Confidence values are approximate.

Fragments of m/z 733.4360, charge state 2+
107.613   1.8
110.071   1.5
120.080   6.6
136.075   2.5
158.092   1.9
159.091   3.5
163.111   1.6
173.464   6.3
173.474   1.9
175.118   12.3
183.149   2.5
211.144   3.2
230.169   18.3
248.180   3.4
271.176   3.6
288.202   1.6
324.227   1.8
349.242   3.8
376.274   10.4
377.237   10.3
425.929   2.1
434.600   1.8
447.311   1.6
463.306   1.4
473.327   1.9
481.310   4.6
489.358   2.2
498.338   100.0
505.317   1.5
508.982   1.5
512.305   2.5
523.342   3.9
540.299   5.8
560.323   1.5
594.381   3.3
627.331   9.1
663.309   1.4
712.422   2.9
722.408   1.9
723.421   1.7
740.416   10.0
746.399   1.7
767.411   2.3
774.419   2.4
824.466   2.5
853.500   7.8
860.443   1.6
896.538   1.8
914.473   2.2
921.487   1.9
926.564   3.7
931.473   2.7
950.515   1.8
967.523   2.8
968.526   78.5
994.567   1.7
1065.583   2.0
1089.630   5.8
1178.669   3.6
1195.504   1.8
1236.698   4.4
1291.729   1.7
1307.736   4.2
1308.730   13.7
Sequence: [TMT6plex]-FYSLLDPILR 0.99
Modified residues: a TMT 6/10/11-plex tag on the N-terminus
Theoretical neutral mass: 1464.8543 Da
Precursor error: +2.1 ppm
Explained intensity: 75%
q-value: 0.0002
Observed mass: 1464.857 Da
Order not shown by the fragments: none
Fragment matches: y1 = 175.118 | y2 = 288.202 | y4 = 498.338 | y8 = 926.564 | y9 = 1089.630 | b1 = 377.237 | b2 = 540.299 | b3 = 627.331 | b4 = 740.416 | b5 = 853.500 | b6 = 968.526 | b7 = 1065.583 | b8 = 1178.669 | y1-NH3 = 158.092 | y2-NH3 = 271.176 | y4-NH3 = 481.310 | b4-H2O = 722.408 | b6-H2O = 950.515 | a1 = 349.242 | a2 = 512.305 | a4 = 712.422 | int PI-CO = 183.149 | int PI = 211.144 | int PIL = 324.227 | immonium F = 120.080 | immonium Y = 136.075 | cleaved tag = 230.169

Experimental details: The biological source of the sample is Thermochaetoides thermophila. Conditions of this sample: strain: CGMCC 3.17990; material: mycelium; medium: CCM medium; time: 3 days growth; temperature: 30, 50 and 55 °C mixed in one TMT set; fraction: 14. Proteins were proteolysed with trypsin. Recorded with HCD fragmentation (instrument: Q Exactive Plus).